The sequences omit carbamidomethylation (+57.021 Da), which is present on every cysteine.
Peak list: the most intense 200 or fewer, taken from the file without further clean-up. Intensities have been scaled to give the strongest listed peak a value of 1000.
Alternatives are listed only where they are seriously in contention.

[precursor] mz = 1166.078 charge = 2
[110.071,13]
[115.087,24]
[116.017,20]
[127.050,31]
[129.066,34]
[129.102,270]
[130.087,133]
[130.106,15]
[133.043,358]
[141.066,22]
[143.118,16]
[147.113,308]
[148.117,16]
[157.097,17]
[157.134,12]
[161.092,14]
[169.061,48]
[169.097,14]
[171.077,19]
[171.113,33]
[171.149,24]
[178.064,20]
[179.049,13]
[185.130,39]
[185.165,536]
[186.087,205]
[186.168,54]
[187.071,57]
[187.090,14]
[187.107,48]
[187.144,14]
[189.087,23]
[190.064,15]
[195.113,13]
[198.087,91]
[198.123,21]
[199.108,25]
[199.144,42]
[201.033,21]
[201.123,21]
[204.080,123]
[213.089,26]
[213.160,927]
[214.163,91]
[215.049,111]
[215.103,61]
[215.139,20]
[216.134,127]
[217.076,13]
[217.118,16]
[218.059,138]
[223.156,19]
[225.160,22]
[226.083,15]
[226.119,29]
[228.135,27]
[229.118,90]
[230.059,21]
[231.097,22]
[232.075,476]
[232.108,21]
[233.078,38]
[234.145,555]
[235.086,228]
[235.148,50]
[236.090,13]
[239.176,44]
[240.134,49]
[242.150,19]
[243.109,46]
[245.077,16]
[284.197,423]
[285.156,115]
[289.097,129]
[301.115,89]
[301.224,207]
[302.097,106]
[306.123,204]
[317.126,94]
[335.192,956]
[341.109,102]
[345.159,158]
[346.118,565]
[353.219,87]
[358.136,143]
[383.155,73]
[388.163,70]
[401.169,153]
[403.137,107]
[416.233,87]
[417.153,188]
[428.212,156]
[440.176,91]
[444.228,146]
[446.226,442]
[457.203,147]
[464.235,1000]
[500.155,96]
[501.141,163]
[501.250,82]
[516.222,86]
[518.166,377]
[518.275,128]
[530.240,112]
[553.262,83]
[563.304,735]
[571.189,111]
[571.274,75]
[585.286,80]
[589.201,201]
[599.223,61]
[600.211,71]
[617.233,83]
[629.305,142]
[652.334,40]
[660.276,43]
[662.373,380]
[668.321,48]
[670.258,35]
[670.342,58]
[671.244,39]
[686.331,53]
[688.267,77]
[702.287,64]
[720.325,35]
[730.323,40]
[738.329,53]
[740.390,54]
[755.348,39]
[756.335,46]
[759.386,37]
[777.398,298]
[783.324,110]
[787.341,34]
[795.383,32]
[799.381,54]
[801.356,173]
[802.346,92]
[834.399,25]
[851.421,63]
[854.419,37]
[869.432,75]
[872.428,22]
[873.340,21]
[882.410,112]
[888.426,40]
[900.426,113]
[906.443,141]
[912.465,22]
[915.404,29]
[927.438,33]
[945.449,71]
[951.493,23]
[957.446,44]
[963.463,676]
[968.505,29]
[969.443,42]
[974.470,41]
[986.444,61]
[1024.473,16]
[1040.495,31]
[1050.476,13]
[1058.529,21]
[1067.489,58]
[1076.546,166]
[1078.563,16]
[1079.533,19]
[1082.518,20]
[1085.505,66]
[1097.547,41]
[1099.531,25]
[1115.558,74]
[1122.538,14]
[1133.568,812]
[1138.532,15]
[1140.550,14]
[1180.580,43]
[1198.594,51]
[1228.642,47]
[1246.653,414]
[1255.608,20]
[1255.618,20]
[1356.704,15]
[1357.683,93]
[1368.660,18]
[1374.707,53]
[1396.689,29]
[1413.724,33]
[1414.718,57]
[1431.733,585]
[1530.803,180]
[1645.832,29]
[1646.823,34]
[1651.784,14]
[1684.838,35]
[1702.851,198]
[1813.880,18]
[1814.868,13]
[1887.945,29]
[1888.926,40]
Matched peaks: y1+ (147.113); y2+ (234.145); y3+ (335.192); y4+ (464.235); y5+ (563.304); y6+ (662.373); y7+ (777.398); y8+ (906.443); y9+ (963.463); y10+ (1076.546); y11+ (1133.568); y12+ (1246.653); y13+ (1374.707); y14+ (1431.733); y15+ (1530.803); y16+ (1645.832); y17+ (1702.851); y19+ (1887.945); b2+ (213.160); b3+ (284.197); b4+ (444.228); b5+ (501.250); b6+ (629.305); b7+ (686.331); b8+ (801.356); b9+ (900.426); b10+ (957.446); b11+ (1085.505); b12+ (1198.594); b13+ (1255.608); y1-H2O+ (129.102); y1-NH3+ (130.087); y2-H2O+ (216.134); y2-NH3+ (217.118); y4-H2O+ (446.226); y7-H2O+ (759.386); y8-H2O+ (888.426); y9-H2O+ (945.449); y10-H2O+ (1058.529); y11-H2O+ (1115.558); y12-H2O+ (1228.642); y13-H2O+ (1356.704); y13-NH3+ (1357.683); y14-H2O+ (1413.724); y14-NH3+ (1414.718); y17-H2O+ (1684.838); y18-NH3+ (1813.880); b7-H2O+ (668.321); b9-H2O+ (882.410); b11-H2O+ (1067.489); b12-H2O+ (1180.580); b17-H2O+ (1651.784); a2+ (185.165); a4+ (416.233); a9+ (872.428); internal LG-CO (143.118); internal VG (157.097); internal LA-CO (157.134); internal TS-CO (161.092); internal GE-H2O (169.061); internal TS-H2O (171.077); internal LG (171.113); internal VV-CO (171.149); internal LA (185.130); internal GQ (186.087); internal GE (187.071); internal DV-CO (187.107); internal TS (189.087); internal CG-CO (190.064); internal VV (199.144); internal VE-CO (201.123); internal AC-CO (204.080); internal ET-H2O (213.089); internal DV (215.103); internal CG (218.059); internal GLG (228.135); internal VE (229.118); internal ET (231.097); internal AC (232.075); internal QL (242.150); internal GQG (243.109); internal ED (245.077); internal VGQ (285.156); internal ACG (289.097); internal QGD (301.115); internal GED (302.097); internal LAC (345.159); internal CGQ (346.118); internal GQGD (358.136); internal GEDV (401.169); internal CGQG (403.137); internal ACGQ (417.153); imm(C(cam)) (133.043); y1-H2O+ isotope (130.106); y1+ isotope (148.117); a2+ isotope (186.168); internal GQ isotope (187.090); b2+ isotope (214.163); internal AC isotope (233.078); y2+ isotope (235.148); y16+ isotope (1646.823)
Top candidate: VLACGQGDVGQLGLGEDVVETSK [0.99]
Explained intensity: 74%
Backbone bonds with an ion: 21 of 22
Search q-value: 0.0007
Stretches of unproven order: V1-L2

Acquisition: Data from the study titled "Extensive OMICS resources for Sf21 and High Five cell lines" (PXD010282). Organisms in this study: Spodoptera frugiperda and Trichoplusia ni. Conditions of this sample: strain: Sf21; material: cells; extract: tryptic peptides, high pH reversed-phase prefractionated; method: MaxQuant Andromeda peak list, HCD FTMS. The protease used was trypsin. Processing: isotope clusters collapsed and converted to charge 1; other peaks left as measured.